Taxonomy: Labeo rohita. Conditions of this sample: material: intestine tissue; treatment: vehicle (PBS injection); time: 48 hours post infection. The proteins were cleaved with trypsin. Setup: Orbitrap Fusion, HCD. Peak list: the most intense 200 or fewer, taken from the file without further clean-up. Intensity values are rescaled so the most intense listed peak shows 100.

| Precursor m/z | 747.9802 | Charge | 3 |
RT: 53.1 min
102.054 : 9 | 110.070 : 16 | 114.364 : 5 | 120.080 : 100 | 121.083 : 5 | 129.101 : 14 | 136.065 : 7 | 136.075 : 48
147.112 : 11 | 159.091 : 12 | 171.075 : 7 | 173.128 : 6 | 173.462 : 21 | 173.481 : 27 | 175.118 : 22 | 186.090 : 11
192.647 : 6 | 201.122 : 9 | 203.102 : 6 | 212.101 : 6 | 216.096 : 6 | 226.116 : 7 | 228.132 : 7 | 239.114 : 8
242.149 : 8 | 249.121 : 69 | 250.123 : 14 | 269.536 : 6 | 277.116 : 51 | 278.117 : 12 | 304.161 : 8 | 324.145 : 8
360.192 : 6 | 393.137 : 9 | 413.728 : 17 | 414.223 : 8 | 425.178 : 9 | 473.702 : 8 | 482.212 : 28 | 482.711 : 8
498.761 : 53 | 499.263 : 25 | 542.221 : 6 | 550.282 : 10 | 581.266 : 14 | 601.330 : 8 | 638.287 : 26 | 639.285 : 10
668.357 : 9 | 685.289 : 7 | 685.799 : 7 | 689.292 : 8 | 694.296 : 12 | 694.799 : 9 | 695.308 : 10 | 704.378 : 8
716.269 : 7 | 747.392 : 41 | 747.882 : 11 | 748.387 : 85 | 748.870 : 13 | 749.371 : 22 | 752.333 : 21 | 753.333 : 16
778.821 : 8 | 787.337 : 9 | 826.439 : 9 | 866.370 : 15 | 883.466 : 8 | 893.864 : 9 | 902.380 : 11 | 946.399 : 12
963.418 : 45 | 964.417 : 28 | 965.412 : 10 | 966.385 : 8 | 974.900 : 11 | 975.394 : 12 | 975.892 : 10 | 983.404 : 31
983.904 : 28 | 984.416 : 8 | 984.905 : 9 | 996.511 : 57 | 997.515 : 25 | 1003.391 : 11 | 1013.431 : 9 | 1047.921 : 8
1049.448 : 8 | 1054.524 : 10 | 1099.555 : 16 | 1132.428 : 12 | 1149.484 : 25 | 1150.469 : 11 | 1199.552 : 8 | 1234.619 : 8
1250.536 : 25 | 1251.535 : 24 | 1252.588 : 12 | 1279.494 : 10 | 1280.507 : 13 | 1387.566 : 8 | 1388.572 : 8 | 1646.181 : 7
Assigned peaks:
102.054 imm(E)
110.070 imm(H)
120.080 imm(F)
121.083 imm(F) iso1
136.075 imm(Y)
159.091 imm(W)
175.118 y1
212.101 internal-PN
239.114 internal-HT
249.121 a2
250.123 a2 iso1
277.116 b2
278.117 b2 iso1
304.161 y2
324.145 internal-WH
393.137 internal-YND
425.178 y8-NH3++
473.702 y9-NH3++
482.212 y9++
482.711 y9++ iso1
581.266 y5
638.287 y6
639.285 y6 iso1
685.289 y13-H2O++
694.296 y13++
694.799 y13++ iso1
752.333 y7
753.333 y7 iso1
778.821 y14-NH3++
787.337 y14++
866.370 y8
946.399 y9-NH3
963.418 y9
964.417 y9 iso1
965.412 y9 iso2
974.900 y17-NH3++
975.394 y17-NH3++ iso1
975.892 y17-NH3++ iso2
983.404 y17++
983.904 y17++ iso1
1047.921 y18++
1132.428 b9-H2O
1149.484 y11
1150.469 b9
1250.536 y12
1251.535 y12 iso1
1279.494 b10
1280.507 b10 iso1
Top hit: FEYNDWHTGEPNNGGGYER
Assignment confidence: high
PTMs: none | Monoisotopic mass: 2240.9148 Da | Error: +1.8 ppm | Cleavages seen: 14 of 18 | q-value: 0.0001